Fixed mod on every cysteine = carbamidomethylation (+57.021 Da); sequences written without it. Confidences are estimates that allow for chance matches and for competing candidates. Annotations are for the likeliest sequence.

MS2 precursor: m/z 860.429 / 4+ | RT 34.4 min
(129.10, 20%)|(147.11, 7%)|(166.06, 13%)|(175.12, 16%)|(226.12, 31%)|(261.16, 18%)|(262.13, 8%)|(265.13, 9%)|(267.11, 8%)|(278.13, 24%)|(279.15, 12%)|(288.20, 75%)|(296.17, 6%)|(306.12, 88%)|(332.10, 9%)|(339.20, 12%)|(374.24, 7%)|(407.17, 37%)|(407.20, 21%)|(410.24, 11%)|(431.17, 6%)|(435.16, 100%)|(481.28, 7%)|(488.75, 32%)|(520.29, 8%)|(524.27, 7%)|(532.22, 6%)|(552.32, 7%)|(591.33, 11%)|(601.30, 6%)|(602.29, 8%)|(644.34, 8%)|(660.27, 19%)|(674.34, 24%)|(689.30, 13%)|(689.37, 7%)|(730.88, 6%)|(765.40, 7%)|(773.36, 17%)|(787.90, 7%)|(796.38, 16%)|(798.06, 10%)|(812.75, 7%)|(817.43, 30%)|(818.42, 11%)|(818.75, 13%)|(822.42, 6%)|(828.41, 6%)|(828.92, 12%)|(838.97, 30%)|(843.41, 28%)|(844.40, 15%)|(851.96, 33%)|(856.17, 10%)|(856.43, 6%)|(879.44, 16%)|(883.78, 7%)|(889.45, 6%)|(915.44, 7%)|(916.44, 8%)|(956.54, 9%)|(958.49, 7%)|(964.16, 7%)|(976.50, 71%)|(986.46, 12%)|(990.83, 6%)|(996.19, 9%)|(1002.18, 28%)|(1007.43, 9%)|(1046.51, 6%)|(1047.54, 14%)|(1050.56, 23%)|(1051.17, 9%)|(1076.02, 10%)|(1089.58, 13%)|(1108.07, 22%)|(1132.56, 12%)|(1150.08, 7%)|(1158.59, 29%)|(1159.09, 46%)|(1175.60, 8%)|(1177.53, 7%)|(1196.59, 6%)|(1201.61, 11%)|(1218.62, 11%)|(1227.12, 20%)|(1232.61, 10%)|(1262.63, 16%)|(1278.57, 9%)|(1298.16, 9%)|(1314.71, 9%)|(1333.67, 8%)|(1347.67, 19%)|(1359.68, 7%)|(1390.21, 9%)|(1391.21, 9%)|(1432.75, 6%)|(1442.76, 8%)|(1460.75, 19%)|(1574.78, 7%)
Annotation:
ion	m/z
y1+ +R	175.12
y2+ +L	288.20
y6+	765.40
y7+ +G	822.42
y8+ +G	879.44
y9+ +P	976.50
y9++	488.75
y10+ +A	1047.54
y10++	524.27
y11+ +Q	1175.60
y20++	1050.56
y21++ +D	1108.07
y22++ +T	1158.59
y23++ +H	1227.12
y24++ +A	1262.63
y25++ +A	1298.16
y26++ +A	1333.67
y26+++	889.45
y27++ +L	1390.21
y29+++ +PQ	1002.18
b3+ +[-17.0265]-QGH	306.12
b4+ +E	435.16
b5+ +P	532.22
b6+ +Q	660.27
b7+ +L	773.36
b8+ +A	844.40
b9+ +A	915.44
b10+ +A	986.46
b21++	1076.02
b22++ +L	1132.56
b23++ +Q	1196.59
b23+++	798.06
b31+++	1051.17
y9-H2O+	958.49
y22-NH3++	1150.08
a3+	278.13
a4+	407.17
precursor-NH3++++	856.17
internal PQ	226.12
internal HE	267.11
internal PQL	339.20
internal PQLA	410.24
internal PQLAA	481.28
internal PQLAAA	552.32
precursor-NH3++++ isotope	856.43
b9+ isotope	916.44
y22++ isotope	1159.09
Interpretation: [-17.0265]-QGHEPQLAAAHTDGASERTPLLQAPGGPHQDLR (99%)
Modified residues: cyclisation to pyroglutamate on the N-terminus
Molecular formula: C146H228N48O49
Monoisotopic mass: 3437.6825 Da
Neutral mass: 3437.687 Da
Stretches of unproven order: Q1-H3, G14-L21, P28-D31

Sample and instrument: Sample organism: Homo sapiens. Sample conditions: clinical group: histologically normal; time: adult; material: natural killer cells; extract: basic reversed-phase peptide fractionation; method: basic reversed-phase fractionation, LTQ Orbitrap Elite; fraction: 28. Enzyme: trypsin. Fragmentation type: HCD.